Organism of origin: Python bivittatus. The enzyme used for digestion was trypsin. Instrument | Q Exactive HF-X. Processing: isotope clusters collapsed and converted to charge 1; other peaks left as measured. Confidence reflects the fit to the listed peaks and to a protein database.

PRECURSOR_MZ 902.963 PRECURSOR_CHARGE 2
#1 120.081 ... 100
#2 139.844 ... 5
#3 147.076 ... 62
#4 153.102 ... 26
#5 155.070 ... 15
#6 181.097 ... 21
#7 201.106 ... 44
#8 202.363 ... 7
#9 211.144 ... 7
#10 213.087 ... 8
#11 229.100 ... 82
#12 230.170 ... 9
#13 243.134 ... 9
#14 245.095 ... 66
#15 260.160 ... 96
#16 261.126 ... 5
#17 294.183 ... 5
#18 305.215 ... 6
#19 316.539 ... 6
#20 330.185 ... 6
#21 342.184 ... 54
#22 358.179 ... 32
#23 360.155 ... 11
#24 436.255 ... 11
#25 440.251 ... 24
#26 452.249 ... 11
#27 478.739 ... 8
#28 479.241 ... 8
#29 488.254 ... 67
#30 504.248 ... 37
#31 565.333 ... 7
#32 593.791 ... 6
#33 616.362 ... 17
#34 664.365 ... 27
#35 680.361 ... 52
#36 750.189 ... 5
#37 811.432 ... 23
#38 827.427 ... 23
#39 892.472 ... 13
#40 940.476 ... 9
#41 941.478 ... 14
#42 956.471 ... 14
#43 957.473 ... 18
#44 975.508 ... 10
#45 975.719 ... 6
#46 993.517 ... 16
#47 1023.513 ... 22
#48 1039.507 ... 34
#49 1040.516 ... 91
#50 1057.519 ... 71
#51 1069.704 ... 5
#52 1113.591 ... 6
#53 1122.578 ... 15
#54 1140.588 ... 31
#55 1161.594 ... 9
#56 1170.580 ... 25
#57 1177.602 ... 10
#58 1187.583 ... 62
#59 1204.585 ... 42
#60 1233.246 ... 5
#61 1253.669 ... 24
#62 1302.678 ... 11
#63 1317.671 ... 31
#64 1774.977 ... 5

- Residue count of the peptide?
  The peptide is 12 residues long.

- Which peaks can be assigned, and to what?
  147.08 y1 +Q | 260.16 y2 +L | 488.25 y4 +PM | 452.25 b1 +[+304.2071]-M[+15.9949] | 565.33 b2 +L | 680.36 b3 +D | 827.43 b4 +F | 956.47 b5 +E | 1057.52 b6 +T | 1204.59 b7 +F | 1317.67 b8 +L | 243.13 y2-NH3 | 616.36 b3-CH4SO | 892.47 b5-CH4SO | 993.52 b6-CH4SO | 1039.51 b6-H2O | 1140.59 b7-CH4SO | 1253.67 b8-CH4SO | 342.18 int. LPM | 120.08 Imm-F | 305.22 tag ion

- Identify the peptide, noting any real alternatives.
  * [+304.2071]-M[+15.9949]LDFETFLPMLQ, secure

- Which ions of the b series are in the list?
  b1, b2, b3, b4, b5, b6, b7 and b8.

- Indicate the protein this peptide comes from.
  Calglandulin (MYL4, A0A9F2NPL7), residues 106 to 117.

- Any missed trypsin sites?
  No.